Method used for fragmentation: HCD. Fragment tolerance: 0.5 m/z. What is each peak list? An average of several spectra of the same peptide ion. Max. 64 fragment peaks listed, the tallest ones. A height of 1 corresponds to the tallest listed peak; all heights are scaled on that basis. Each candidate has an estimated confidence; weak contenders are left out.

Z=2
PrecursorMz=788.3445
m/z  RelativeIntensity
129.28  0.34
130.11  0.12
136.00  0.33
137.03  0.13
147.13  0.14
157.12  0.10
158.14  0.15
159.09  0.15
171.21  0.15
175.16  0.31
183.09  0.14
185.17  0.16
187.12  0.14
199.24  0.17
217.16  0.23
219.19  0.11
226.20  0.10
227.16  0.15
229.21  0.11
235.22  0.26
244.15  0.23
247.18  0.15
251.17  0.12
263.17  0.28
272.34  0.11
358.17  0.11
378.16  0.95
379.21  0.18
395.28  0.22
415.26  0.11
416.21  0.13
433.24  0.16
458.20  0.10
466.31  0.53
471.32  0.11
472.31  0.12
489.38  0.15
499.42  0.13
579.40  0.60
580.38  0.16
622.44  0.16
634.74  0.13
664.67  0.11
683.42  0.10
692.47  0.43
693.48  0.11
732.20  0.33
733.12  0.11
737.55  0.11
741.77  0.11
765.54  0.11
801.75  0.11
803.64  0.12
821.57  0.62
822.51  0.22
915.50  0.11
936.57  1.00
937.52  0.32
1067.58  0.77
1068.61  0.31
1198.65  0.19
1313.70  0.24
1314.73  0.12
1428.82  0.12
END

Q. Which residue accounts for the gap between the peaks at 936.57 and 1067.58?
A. gap=131.01; residue=methionine (M); residue mass=131.04

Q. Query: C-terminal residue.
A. It is arginine (R).

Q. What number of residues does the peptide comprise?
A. It contains 13 residues.

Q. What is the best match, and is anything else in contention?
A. {"FDDMMDEIIAGYR": 0.99}

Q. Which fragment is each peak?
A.
936.57  y8
378.16  b3
1067.58  y9
821.57  y7
579.40  y5
466.31  y4
692.47  y6
136.00  Y immonium
937.52  y8+i
1068.61  y9+i
175.16  y1
263.17  b2
235.22  a2
1313.70  y11
822.51  y7+i
395.28  y3
1198.65  y10
379.21  b3+i
580.38  y5+i
158.14  y1-17
1314.73  y11+i
1428.82  y12
693.48  y6+i
157.12  y1-18

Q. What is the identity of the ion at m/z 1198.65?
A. You are looking at y10 at m/z 1198.65, which corresponds to the last 10 residues (MMDEIIAGYR), charge 1+.